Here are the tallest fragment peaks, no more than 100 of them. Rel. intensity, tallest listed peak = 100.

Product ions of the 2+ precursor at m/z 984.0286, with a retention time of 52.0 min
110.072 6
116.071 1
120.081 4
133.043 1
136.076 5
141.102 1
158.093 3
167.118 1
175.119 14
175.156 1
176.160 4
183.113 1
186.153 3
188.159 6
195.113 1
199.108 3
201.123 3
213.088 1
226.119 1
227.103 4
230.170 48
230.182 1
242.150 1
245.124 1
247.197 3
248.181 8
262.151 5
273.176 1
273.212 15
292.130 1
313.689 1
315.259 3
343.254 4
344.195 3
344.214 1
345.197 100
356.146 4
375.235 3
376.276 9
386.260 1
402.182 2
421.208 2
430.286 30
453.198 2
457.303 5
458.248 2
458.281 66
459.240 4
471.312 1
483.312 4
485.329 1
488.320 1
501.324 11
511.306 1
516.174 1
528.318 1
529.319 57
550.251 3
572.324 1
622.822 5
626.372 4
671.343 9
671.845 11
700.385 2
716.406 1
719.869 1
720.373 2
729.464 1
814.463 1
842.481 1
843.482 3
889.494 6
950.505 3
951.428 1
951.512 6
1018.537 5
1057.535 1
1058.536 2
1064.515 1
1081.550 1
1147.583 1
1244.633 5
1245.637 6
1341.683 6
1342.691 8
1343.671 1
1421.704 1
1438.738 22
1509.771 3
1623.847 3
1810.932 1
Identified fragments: 133.043 Imm-C(cam) | 158.093 y1-NH3 | 167.118 int(PP-CO) | 175.119 y1 | 183.113 int(IS-H2O) | 195.113 int(PP) | 199.108 int(PE-CO) | 201.123 int(IS) | 227.103 int(PE) | 230.170 whole tag | 242.150 int(LQ) | 245.124 y2-NH3 | 262.151 y2 | 345.197 b1 | 356.146 int(PEE) | 375.235 y3 | 402.182 int(C(+57.02)LQ) | 421.208 int(PPPE) | 430.286 a2 | 453.198 int(PPEE) | 458.281 b2 | 488.320 y4 | 501.324 a3 | 511.306 b3-H2O | 516.174 int(PEEC(+57.02)) | 529.319 b3 | 550.251 int(PPPEE) | 622.822 y10 2+ | 626.372 b4 | 671.343 y11 2+ | 671.845 y11 2+ isotope | 719.869 y12 2+ | 720.373 y12 2+ isotope | 729.464 y6 | 889.494 y7 | 1018.537 y8 | 1147.583 y9 | 1244.633 y10 | 1245.637 y10 isotope | 1341.683 y11 | 1342.691 y11 isotope | 1421.704 y12-NH3 | 1438.738 y12 | 1509.771 y13
Candidates, best first:
1. (+229.16)-DLAPPPEEC(+57.02)LQLISR, probability 0.99
PTMs: a TMT 6/10/11-plex tag on the N-terminus and carbamidomethylation on C9
Error: +1.5 ppm
Explained intensity: 78%
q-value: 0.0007
From protein: Nuclear pore complex protein Nup88 (Nup88, Q8CEC0)
Protein positions: 559-573

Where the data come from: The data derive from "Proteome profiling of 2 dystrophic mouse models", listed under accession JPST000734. The sample is from Mus musculus. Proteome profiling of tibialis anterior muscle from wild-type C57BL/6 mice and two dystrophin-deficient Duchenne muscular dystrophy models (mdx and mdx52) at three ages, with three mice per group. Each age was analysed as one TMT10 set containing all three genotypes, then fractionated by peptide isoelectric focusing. Sample conditions: strain: C57BL/6 background; material: tibialis anterior muscle; health: mixed: healthy and Duchenne muscular dystrophy models; time: 80 weeks of age; multiplexed genotypes: wild type, mdx, mdx52 (3 mice each); fraction: IEF fraction 20. Digestion was done with trypsin. Fragmentation was carried out by HCD, with Q Exactive as the instrument.